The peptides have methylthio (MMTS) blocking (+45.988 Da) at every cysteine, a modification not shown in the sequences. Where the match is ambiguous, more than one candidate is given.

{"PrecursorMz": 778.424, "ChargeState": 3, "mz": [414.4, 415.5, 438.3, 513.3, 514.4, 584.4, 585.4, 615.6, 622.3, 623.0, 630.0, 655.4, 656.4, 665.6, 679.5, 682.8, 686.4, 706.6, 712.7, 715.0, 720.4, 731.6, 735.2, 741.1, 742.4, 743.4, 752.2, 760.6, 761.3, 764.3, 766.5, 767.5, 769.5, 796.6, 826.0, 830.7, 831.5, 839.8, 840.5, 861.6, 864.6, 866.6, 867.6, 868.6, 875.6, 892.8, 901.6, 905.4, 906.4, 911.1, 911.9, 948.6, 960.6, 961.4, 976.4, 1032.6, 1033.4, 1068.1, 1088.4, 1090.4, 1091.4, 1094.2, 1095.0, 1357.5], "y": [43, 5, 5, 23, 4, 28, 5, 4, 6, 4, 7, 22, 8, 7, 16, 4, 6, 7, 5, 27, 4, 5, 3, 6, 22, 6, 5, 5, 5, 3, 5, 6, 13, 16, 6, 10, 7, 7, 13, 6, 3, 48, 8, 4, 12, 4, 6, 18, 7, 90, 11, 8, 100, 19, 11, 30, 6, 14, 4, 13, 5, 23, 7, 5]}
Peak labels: y4 (414.4), y5 (513.3), y6 (584.4), y7 (655.4), y8 (742.4), y9 (905.4), y10 (976.4), y13²⁺ (622.3), y17²⁺ (864.6), y19²⁺ (948.6), y21²⁺ (1032.6), y22²⁺ (1068.1), b5 (438.3), b8 (769.5), b11 (1090.4), b13²⁺ (630.0), b14²⁺ (679.5), b15²⁺ (715.0), b16²⁺ (796.6), b18²⁺ (875.6), b19²⁺ (911.1), b20²⁺ (960.6), b23²⁺ (1094.2), b18-H2O²⁺ (866.6), y4 isotope (415.5), y5 isotope (514.4), y7 isotope (656.4), y8 isotope (743.4), y9 isotope (906.4), b11 isotope (1091.4)
Peptide call: VVAPAPAYSYAPAVAYSAAVPAVK
Reliability: 99%
Modified residues: none
Share of listed intensity explained: 75%
Protein's organism: Bemisia tabaci
Precursor neutral mass: 2332.250 Da

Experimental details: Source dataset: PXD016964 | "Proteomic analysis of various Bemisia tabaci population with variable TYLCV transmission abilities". The origin of the sample is Bemisia tabaci. Sample details: material: whole adult insects; medium: cotton seedlings. The digesting enzyme was trypsin. The instrument in this experiment was LTQ Orbitrap Velos. Low-resolution MS/MS; allow 0.5 m/z on fragment masses.